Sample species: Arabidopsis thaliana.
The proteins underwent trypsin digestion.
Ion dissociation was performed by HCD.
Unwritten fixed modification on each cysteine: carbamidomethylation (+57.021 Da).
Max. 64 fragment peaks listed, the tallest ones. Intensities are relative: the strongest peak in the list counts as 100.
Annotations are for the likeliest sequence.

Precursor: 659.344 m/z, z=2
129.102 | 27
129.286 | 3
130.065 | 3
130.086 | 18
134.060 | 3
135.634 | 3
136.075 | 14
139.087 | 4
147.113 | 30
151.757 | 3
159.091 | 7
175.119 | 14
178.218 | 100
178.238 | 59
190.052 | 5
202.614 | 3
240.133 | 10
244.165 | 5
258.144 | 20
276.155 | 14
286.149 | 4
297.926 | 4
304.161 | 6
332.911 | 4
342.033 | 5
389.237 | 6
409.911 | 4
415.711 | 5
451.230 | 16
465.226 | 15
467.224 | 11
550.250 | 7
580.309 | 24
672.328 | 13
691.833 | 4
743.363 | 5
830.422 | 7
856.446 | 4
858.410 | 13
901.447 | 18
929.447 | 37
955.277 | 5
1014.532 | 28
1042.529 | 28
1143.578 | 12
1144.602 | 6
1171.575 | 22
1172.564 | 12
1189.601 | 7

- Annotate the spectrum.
  929.447 (b7); 147.113 (y1); 1042.529 (b8); 1014.532 (a8); 129.102 (y1-H2O); 1171.575 (b9); 258.144 (y2-H2O); 130.086 (y1-NH3); 901.447 (a7); 465.226 (b7^2); 276.155 (y2); 672.328 (b5); 858.410 (b6); 1172.564 (y9-NH3); 1143.578 (a9); 159.091 (imm W); 389.237 (y3)

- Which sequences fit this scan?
  KREEEWALEK
How sure: confident, 99%
Runners-up: none found

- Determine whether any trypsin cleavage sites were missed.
  2 altogether: after K1 and R2.

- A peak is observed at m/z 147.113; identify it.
  m/z: 147.113 | Ion: y1 | Description: the last residue (K), charge 1+